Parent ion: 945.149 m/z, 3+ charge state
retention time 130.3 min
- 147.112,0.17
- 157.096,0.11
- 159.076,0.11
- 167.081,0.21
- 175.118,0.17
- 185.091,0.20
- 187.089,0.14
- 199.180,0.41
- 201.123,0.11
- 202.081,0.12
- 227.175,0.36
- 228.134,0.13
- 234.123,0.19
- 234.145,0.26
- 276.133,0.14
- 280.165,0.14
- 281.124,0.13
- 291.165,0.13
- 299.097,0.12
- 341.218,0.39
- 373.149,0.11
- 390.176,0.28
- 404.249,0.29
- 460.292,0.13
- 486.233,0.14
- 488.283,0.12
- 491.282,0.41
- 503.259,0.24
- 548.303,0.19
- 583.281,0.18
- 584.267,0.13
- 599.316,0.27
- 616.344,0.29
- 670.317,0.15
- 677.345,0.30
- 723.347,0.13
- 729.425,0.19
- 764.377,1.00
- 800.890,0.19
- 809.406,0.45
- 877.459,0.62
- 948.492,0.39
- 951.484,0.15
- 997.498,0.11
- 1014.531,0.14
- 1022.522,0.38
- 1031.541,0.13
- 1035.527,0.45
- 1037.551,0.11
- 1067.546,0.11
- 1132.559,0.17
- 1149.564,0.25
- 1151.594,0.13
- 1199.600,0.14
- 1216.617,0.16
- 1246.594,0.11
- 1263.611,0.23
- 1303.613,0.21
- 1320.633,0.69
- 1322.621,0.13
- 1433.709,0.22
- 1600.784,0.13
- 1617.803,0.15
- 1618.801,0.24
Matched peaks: 147.112 y1 +K, 234.145 y2 +S, 404.249 y4 +GL, 491.282 y5 +S, 677.345 y6 +E(+57.02), 764.377 y7 +S, 877.459 y8 +L, 948.492 y9 +A, 1035.527 y10 +S, 1149.564 y11 +N, 1263.611 y12 +N, 1320.633 y13 +G, 1433.709 y14 +L, 1617.803 y16 +PS, 809.406 y16++, 227.175 b2 +LL, 341.218 b3 +N, 488.283 b4 +F, 616.344 b5 +Q, 729.425 b6 +L, 1031.541 b9 +SNT, 1216.617 b11 +AN, 1132.559 y11-NH3, 1246.594 y12-NH3, 1303.613 y13-NH3, 1600.784 y16-NH3, 800.890 y16-NH3++, 599.316 b5-NH3, 1014.531 b9-NH3, 1199.600 b11-NH3, 199.180 a2, 460.292 a4, 157.096 internal PS-CO, 159.076 internal SA, 167.081 internal PS-H2O, 185.091 internal PS, 201.123 internal LS, 202.081 internal SN, 228.134 internal LN, 276.133 internal FQ, 390.176 internal NFQ, 503.259 internal LNFQ, 583.281 internal PSLGNN, 1618.801 y16 isotope
Sequences that fit:
* LLNFQLSNTANPSLGNNSALSE(+57.02)SGLSK, likely

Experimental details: The sample was sourced from Arabidopsis thaliana. Proteins were digested with trypsin.